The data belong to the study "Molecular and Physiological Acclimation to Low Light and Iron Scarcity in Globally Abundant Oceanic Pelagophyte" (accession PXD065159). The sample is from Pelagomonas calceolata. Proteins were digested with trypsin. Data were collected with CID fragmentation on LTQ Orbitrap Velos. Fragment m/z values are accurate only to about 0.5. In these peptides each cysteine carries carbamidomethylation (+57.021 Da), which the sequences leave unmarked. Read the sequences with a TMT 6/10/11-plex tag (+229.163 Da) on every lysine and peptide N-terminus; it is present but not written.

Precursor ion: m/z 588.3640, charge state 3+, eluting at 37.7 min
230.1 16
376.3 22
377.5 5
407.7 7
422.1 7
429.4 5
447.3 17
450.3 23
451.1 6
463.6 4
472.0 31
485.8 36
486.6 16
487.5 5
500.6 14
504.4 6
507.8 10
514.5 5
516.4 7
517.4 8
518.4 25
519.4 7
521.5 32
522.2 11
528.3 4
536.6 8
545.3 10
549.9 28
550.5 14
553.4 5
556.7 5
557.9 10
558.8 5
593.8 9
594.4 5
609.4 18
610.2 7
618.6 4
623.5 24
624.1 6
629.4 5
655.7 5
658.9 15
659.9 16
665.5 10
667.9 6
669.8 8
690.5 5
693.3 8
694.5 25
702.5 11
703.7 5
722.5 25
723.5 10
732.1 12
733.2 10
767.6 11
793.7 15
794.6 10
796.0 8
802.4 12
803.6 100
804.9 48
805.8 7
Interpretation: KGPTGAAGFAAK
Confidence: secure, 99%
Modifications: only the fixed ones; Molecular formula: C72[13C]12H138N17[15N]3O20; Error: -0.5 ppm; Bond coverage: 7 of 11; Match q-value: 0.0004; Neutral mass: 1762.070 Da
Annotated peaks:
y1+ 376.3
y2-H2O+ 429.4
y2+ 447.3
b5++ 450.3
b6++ 485.8
y3+ 518.4
y3+ iso1 519.4
b7++ 521.5
b8++ 549.9
b9++ 623.5
b10++ 658.9
y4+ 665.5
b11++ 694.5
y5+ 722.5